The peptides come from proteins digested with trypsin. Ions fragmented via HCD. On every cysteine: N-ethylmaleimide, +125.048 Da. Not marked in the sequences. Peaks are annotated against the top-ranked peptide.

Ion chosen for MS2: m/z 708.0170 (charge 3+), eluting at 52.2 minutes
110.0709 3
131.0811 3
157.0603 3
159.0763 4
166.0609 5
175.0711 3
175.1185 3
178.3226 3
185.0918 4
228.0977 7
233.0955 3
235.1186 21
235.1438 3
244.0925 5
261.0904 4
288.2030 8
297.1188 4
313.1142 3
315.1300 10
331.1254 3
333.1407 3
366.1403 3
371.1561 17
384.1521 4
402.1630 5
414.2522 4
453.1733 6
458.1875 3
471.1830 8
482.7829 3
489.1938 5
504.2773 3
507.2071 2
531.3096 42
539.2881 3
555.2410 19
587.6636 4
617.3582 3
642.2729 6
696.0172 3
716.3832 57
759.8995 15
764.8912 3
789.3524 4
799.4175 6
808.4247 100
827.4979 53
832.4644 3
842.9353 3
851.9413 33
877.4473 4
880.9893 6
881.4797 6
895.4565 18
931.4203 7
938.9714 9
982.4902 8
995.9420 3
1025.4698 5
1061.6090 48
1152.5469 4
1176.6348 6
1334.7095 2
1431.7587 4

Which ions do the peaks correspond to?
175.1185: y1; 288.2030: y2; 504.2773: y4; 617.3582: y5; 827.4979: y7; 414.2522: y7^2+; 482.7829: y8^2+; 1061.6090: y9; 531.3096: y9^2+; 1176.6348: y10; 1334.7095: y12; 1431.7587: y13; 716.3832: y13^2+; 759.8995: y14^2+; 808.4247: y15^2+; 851.9413: y16^2+; 895.4565: y17^2+; 938.9714: y18^2+; 982.4902: y19^2+; 159.0763: b2; 333.1407: b4; 507.2071: b6; 799.4175: y15-H2O^2+; 842.9353: y16-H2O^2+; 228.0977: b3-H2O; 315.1300: b4-H2O; 402.1630: b5-H2O; 489.1938: b6-H2O; 131.0811: a2; 157.0603: int SS-H2O; 175.0711: int SS; 185.0918: int SP; 235.1186: int PH; 371.1561: int PSAD; 555.2410: int PSPSAD; 110.0709: immonium H

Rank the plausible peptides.
ASSSSSPSPSADPHPILSELR (very high, 99%)

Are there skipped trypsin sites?
It has none.

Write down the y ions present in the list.
y1, y2, y4, y5, y7, y8, y9, y10, y12, y13, y14, y15, y16, y17, y18 and y19.